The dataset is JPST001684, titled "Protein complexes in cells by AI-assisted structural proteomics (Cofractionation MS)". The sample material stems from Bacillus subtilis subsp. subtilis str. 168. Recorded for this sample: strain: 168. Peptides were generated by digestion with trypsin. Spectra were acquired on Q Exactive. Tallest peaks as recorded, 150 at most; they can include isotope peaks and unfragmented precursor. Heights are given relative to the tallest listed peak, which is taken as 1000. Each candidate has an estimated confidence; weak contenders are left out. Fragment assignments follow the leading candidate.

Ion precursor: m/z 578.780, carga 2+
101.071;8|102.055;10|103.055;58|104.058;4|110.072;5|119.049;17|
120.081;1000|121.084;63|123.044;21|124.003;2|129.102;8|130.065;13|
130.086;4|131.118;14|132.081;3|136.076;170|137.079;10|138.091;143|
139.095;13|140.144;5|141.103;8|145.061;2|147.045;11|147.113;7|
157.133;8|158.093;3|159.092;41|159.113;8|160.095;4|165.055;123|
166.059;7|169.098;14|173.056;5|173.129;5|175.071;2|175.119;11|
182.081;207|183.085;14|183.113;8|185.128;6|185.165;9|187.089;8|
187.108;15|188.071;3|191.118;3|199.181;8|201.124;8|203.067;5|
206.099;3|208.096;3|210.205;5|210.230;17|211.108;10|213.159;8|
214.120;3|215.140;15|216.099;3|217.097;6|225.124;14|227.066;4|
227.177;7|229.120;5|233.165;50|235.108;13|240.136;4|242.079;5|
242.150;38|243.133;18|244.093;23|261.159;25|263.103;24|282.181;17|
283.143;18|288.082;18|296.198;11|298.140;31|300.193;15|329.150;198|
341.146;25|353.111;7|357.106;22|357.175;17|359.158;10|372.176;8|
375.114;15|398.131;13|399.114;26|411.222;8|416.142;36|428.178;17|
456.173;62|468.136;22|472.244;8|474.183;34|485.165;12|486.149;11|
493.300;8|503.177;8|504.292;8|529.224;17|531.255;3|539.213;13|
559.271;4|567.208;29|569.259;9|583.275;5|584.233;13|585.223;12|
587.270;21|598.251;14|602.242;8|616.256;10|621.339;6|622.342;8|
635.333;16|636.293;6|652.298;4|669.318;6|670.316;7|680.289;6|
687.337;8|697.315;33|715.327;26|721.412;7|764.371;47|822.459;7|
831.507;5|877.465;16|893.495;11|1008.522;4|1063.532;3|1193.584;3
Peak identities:
  182.08 y1
  329.15 y2
  242.15 b2
  357.18 b3
  529.22 b5
  616.26 b6
  715.33 b7
  225.12 b2-NH3
  598.25 b6-H2O
  697.32 b7-H2O
  145.06 internal DG-CO
  159.11 internal SV-CO
  169.10 internal SV-H2O
  173.06 internal DG
  175.07 internal DS-CO
  185.17 internal VI-CO
  187.11 internal SV
  203.07 internal DS
  213.16 internal VI
  216.10 internal QD-CO
  233.17 internal IF-CO
  244.09 internal QD
  261.16 internal IF
  282.18 internal SVI-H2O
  288.08 internal DGD
  300.19 internal SVI
  359.16 internal GDSV
  375.11 internal DGDS
  416.14 internal QDGD
  101.07 Imm-Q
  120.08 Imm-F
  136.08 Imm-Y
  121.08 Imm-F M+1
  137.08 Imm-Y M+1
  183.09 y1 M+1
Shortlist:
#1 IQDGDSVIFY - confident, 99%
Monoisotopic mass: 1155.5448 Da | Intensity explained: 61% | Cleavages seen: 7 of 9 | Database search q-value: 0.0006 | From protein: 2,3-bisphosphoglycerate-independent phosphoglycerate mutase (gpmI, P39773) | Organism: Bacillus subtilis | Measured neutral mass: 1155.545 Da | Cleavage: one end was not made by the enzyme